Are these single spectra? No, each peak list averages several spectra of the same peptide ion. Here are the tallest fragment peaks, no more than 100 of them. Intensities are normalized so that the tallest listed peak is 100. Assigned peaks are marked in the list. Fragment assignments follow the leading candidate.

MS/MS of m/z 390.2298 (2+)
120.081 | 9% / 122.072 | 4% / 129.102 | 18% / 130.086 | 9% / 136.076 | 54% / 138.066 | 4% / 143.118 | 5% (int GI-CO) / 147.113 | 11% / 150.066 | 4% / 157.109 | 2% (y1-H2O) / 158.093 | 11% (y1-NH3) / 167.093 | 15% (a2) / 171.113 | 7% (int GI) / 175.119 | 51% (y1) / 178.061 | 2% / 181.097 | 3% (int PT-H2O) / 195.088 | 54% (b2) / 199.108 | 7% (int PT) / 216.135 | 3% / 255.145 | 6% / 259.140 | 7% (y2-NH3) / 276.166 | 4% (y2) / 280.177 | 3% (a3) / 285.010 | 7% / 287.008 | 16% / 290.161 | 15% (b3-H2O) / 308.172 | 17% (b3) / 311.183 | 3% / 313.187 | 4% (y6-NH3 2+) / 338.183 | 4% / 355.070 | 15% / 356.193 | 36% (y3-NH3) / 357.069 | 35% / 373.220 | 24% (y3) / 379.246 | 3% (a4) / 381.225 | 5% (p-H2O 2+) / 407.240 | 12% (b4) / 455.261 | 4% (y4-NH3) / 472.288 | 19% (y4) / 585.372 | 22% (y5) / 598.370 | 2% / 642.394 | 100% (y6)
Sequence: HGIVPTR
Confidence: almost certain, 99%
Other candidates: nothing close
Modified residues: none
Elemental formula: C34H58N12O9
Calculated mass: 778.4450 Da
Explained intensity: 68%
From protein: Biodegradative arginine decarboxylase (adiA, P28629)
Taxon: Escherichia coli
Order not fixed by the main ion series: none

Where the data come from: Organism: Escherichia coli. Frag. method: HCD.